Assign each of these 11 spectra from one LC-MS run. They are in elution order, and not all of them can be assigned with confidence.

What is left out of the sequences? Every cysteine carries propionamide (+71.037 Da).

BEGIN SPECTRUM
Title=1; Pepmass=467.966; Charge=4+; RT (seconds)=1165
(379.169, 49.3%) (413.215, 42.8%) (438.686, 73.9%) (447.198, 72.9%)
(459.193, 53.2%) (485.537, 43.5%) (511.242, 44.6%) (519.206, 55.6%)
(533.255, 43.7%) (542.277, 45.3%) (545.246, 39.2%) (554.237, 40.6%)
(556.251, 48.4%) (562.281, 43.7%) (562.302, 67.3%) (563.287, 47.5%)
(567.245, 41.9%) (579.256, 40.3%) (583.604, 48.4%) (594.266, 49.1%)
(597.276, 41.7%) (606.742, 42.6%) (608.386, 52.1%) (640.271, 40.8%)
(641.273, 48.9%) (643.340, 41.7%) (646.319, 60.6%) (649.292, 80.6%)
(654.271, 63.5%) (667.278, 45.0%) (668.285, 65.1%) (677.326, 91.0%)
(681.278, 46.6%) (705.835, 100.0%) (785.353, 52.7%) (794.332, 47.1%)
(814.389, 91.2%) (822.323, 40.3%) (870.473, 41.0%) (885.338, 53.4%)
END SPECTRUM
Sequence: CPSTHSEELHDCIQK, 90%
From protein: Glutamate--cysteine ligase regulatory subunit (GCLM, P48507)
Interpreted peaks:
562.302,y(4)
654.271,b(11)^2
677.326,y(5)
814.389,y(6)

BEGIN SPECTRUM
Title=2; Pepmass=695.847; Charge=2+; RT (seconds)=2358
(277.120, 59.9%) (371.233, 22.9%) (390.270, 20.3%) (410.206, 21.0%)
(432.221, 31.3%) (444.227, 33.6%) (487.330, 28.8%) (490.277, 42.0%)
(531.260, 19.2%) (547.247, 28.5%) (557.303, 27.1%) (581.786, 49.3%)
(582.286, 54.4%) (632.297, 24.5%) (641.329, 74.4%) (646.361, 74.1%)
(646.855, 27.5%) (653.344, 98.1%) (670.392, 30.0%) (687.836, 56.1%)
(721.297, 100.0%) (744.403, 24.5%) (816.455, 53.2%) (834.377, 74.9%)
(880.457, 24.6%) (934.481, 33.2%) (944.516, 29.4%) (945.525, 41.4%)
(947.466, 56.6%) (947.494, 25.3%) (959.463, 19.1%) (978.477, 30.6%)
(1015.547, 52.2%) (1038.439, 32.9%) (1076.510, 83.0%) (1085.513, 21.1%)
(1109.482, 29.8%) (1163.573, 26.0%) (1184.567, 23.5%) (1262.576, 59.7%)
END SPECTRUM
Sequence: KWELICDQER, 99%
Interpreted peaks:
432.221,y(3)
444.227,b(3)
547.247,y(4)
557.303,b(4)
670.392,b(5)
721.297,y(5)
834.377,y(6)
947.466,y(7)
959.463,b(7)
1076.510,y(8)
1262.576,y(9)

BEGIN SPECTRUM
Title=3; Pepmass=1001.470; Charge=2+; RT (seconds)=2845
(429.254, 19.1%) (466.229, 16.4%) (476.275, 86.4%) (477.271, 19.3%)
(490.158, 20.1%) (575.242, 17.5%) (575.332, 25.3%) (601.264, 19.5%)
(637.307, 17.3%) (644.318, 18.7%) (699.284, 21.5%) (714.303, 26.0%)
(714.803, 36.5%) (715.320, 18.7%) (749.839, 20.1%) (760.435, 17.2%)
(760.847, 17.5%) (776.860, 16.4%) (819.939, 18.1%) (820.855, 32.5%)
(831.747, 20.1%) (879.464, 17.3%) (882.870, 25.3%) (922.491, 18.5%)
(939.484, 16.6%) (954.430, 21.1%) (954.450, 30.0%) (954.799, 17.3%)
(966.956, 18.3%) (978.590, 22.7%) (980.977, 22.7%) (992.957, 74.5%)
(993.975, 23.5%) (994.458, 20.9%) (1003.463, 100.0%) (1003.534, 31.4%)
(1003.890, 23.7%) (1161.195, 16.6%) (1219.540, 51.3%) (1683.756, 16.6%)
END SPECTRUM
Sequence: CAEDLAHCQSNLVELSK, 60%
Interpreted peaks:
476.275,y(4)
490.158,b(4)
575.332,y(5)
714.303,b(12)^2
714.803,b(12)^2 13C
992.957,p-NH3^2

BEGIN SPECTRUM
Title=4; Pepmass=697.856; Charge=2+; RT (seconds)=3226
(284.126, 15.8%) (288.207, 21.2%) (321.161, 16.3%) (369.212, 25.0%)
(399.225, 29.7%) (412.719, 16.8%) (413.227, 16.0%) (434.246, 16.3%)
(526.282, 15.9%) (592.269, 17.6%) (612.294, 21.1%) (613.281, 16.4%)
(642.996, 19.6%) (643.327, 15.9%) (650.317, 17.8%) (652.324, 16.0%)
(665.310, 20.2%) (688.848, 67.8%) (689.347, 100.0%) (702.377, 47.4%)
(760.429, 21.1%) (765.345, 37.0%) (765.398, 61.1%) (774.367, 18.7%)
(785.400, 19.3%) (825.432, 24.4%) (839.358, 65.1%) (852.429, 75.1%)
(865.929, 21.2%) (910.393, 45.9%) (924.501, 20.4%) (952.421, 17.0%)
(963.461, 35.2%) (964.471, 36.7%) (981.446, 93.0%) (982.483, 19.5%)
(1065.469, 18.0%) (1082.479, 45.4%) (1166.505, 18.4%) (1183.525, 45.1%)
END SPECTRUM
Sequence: QATLESPSFLCK, 90%
From protein: Guanylate cyclase soluble subunit alpha-2 (GUCY1A2, P33402)
Interpreted peaks:
284.126,b(3)-NH3
321.161,y(2)
434.246,y(3)
612.294,b(6)-H2O
613.281,b(6)-NH3
688.848,p-H2O^2
689.347,p-NH3^2
765.398,y(6)
852.429,y(7)
963.461,y(8)-H2O
964.471,y(8)-H2O 13C

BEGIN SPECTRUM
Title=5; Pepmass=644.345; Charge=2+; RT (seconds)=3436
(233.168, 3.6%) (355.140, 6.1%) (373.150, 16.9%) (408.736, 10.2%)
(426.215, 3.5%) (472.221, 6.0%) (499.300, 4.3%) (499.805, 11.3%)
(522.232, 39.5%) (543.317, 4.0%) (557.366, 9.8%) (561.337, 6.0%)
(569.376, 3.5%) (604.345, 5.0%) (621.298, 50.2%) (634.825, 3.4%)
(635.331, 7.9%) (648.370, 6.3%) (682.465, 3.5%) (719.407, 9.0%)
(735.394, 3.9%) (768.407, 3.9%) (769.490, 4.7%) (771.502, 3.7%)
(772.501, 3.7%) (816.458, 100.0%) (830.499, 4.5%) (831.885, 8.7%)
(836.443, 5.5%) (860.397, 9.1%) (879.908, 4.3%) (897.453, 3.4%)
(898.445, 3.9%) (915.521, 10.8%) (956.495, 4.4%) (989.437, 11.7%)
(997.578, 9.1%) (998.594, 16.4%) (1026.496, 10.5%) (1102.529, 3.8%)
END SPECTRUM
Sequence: EGWVPASSLSVR, 90%
From protein: Guanine nucleotide exchange factor DBS (MCF2L, O15068)
Interpreted peaks:
355.140,b(3)-H2O
373.150,b(3)
408.736,y(8)^2
472.221,b(4)
561.337,y(5)
635.331,p-H2O^2
648.370,y(6)
719.407,y(7)
816.458,y(8)
915.521,y(9)

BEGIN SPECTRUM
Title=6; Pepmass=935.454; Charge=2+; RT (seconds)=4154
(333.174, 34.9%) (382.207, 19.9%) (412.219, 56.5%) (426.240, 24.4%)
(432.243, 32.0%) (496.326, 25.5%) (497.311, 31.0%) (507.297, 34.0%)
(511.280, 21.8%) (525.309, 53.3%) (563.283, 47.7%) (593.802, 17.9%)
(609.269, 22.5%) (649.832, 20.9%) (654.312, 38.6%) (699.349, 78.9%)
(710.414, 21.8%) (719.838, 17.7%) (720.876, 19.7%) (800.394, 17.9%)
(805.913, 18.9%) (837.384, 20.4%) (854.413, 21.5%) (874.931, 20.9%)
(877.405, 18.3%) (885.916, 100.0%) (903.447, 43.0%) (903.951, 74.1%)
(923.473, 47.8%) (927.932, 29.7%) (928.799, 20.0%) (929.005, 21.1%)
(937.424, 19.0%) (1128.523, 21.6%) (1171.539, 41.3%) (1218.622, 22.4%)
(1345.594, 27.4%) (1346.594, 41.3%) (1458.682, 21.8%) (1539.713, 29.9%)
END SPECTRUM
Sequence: VPQSICTM[+15.9949]FNVMVDAK, 99%
From protein: Calcium-dependent secretion activator 1 (CADPS, Q9ULU8)
Interpreted peaks:
333.174,y(3)
412.219,b(4)
432.243,y(4)
497.311,a(5)
507.297,b(5)-H2O
525.309,b(5)
563.283,y(5)
699.349,b(6)
800.394,b(7)
837.384,y(14)^2
877.405,y(15)-NH3^2
885.916,y(15)^2
903.447,p-CH4SO^2
903.951,p-CH4SO^2 13C
923.473,y(8)
1171.539,y(10)
1345.594,y(11)
1346.594,y(11) 13C
1458.682,y(12)

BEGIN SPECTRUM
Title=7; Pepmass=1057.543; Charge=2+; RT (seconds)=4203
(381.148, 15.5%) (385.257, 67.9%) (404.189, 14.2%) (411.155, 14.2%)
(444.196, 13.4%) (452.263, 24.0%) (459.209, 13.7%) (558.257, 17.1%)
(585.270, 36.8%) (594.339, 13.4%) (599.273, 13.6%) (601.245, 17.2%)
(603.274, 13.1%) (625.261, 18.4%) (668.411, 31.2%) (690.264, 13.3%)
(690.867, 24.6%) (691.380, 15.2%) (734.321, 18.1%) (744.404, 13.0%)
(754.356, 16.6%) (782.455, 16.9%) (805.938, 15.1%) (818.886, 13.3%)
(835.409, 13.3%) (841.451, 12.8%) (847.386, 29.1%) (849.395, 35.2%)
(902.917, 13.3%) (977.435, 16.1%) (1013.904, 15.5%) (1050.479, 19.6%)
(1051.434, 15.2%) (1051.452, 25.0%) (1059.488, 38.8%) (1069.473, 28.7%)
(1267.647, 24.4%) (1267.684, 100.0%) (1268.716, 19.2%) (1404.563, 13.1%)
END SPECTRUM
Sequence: GASGSGSVMLPAGM[+15.9949]INPSVPIR, 90%
From protein: Neurobeachin (NBEA, Q8NFP9)
Interpreted peaks:
385.257,y(3)
585.270,b(8)-H2O
603.274,b(8)
668.411,y(6)
734.321,b(9)
782.455,y(7)
805.938,y(15)^2
1267.684,y(12)

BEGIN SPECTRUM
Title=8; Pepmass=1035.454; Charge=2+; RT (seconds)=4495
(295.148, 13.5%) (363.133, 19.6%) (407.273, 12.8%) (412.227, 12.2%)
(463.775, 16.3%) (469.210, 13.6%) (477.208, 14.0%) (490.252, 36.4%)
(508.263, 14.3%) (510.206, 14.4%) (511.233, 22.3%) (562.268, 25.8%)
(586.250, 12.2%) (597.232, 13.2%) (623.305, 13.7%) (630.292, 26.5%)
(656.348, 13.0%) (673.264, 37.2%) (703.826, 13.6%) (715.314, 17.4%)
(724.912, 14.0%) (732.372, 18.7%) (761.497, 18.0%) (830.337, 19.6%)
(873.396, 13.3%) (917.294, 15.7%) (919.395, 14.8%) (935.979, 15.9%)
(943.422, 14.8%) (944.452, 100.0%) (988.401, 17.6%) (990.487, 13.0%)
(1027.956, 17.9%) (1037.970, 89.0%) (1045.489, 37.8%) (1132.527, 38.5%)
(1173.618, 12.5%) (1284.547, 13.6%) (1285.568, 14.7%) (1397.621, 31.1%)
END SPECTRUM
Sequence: SQM[+15.9949]FYLSDYDNSLDDLK, 90%
From protein: Intermembrane lipid transfer protein VPS13A (VPS13A, Q96RL7)
Interpreted peaks:
363.133,b(3)
490.252,y(4)
510.206,b(4)
673.264,b(5)
873.396,b(7)
919.395,y(15)-NH3^2
988.401,b(8)
1284.547,y(11)
1397.621,y(12)

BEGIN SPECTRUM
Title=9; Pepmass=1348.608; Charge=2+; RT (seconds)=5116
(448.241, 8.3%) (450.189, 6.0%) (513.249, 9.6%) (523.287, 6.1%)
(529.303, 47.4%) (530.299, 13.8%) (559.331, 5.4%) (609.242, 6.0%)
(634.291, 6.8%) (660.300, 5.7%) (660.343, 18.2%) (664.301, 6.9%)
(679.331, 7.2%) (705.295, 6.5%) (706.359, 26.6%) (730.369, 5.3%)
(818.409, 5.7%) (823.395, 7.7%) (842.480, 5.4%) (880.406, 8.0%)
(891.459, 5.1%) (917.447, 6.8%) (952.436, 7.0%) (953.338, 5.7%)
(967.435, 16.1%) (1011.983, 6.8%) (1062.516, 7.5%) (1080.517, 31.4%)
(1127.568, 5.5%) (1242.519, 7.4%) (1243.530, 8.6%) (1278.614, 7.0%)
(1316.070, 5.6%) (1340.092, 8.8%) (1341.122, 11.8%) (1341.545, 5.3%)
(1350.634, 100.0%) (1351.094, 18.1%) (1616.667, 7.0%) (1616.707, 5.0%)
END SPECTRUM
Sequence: VLYCGVCSLPTEYCEYMPDVAK, 90%
From protein: Density-regulated protein (DENR, O43583)
Interpreted peaks:
529.303,y(5)
660.343,y(6)
706.359,b(6)
823.395,y(7)
880.406,b(7)
952.436,y(8)
967.435,b(8)
1062.516,b(9)-H2O
1080.517,b(9)
1242.519,y(20)^2
1278.614,b(11)
1340.092,p-NH3^2
1616.707,y(13)

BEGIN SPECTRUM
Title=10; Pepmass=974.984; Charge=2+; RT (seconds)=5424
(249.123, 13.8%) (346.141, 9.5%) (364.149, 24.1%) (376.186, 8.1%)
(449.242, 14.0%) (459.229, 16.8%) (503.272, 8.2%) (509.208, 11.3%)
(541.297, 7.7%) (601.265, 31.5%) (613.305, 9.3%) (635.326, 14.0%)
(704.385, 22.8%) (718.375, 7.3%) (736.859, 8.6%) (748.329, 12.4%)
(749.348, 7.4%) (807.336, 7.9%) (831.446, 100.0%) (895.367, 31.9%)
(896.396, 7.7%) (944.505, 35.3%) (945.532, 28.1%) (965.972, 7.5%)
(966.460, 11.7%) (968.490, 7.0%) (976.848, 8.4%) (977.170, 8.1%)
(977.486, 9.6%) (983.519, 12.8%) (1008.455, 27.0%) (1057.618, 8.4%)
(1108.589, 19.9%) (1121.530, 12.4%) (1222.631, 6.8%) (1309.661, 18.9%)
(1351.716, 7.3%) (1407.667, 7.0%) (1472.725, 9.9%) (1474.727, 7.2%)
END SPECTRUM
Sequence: FESIYSNYLQSIEDIK, 90%
From protein: RB1-inducible coiled-coil protein 1 (RB1CC1, Q8TDY2)
Interpreted peaks:
249.123,a(2)
346.141,b(3)-H2O
364.149,b(3)
459.229,b(4)-H2O
704.385,y(6)
736.859,y(12)^2
945.532,y(8)
965.972,p-H2O^2
966.460,p-NH3^2
1108.589,y(9)
1222.631,y(10)
1309.661,y(11)
1472.725,y(12)

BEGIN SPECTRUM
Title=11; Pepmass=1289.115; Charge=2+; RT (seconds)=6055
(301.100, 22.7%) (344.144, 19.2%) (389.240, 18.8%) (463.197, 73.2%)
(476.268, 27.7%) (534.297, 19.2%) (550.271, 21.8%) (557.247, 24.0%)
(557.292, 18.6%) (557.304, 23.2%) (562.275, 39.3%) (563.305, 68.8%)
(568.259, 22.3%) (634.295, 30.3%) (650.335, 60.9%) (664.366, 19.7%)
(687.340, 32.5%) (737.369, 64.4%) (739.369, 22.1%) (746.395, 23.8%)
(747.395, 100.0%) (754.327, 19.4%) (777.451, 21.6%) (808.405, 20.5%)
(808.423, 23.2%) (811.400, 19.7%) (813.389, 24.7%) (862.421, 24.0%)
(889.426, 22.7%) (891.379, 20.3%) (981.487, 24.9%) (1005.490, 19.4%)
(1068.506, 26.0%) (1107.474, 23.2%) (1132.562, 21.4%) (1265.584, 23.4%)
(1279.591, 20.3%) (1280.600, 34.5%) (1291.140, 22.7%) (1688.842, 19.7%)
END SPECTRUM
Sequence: DDLVLMDSPGIDVTTELDSWIDK, 60%
Interpreted peaks:
344.144,b(3)
687.340,b(6)
1005.490,y(8)
1280.600,p-NH3^2
1688.842,y(15)

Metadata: Source organism: Homo sapiens. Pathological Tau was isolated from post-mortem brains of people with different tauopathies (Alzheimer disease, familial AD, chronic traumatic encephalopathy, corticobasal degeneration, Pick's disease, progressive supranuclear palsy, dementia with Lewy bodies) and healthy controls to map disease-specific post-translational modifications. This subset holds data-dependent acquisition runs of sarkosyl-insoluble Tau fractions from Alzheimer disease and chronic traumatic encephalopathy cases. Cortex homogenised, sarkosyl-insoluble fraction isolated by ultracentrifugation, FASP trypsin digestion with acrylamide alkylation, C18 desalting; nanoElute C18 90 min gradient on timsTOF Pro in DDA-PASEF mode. Recorded for this sample: material: cerebral cortex; clinical group: chronic traumatic encephalopathy; extract: sarkosyl-insoluble fraction. The sample was digested using trypsin. Measurements were performed with timsTOF Pro as the instrument.